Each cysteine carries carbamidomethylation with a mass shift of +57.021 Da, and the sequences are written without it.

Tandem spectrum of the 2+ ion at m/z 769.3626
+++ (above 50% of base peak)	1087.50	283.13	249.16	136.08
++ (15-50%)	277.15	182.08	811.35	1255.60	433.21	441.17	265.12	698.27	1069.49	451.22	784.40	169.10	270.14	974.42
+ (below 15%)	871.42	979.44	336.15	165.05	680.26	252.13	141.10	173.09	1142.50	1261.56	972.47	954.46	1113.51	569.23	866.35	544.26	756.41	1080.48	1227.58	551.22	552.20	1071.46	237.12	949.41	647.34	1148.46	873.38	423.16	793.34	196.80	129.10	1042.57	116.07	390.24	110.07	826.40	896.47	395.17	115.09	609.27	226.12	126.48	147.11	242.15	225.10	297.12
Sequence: LYIEQHSTDPATY (0.99)
PTMs: none
Intensity explained: 76%
Backbone bonds with an ion: 9 of 12
From protein: Phosphoglucomutase (SMACR_04221, A0A8S8ZTC5)
Residues the ladder does not order: L1-Y2, E4-Q5, P10-A11
Peak identities: b9+ 1087.50; y2+ 283.13; a2+ 249.16; Imm-Y 136.08; b2+ 277.15; y1+ 182.08; b11+ 1255.60; y4-H2O+ 433.21; int HSTD 441.17; y2-H2O+ 265.12; b9-H2O+ 1069.49; y4+ 451.22; b6+ 784.40; int PA 169.10; int PAT 270.14; b7+ 871.42; y3-H2O+ 336.15; int PAT-H2O 252.13; int PA-CO 141.10; int AT 173.09; y11+ 1261.56; b8+ 972.47; b8-H2O+ 954.46; b9++ 544.26; a6+ 756.41; b5+ 647.34; y8-H2O+ 873.38; b3+ 390.24; Imm-H 110.07; int EQH 395.17; int HS 225.10

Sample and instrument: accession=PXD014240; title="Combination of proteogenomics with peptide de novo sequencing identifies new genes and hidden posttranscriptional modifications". Organism of origin: Sordaria macrospora. Proteins were subjected to digestion with trypsin.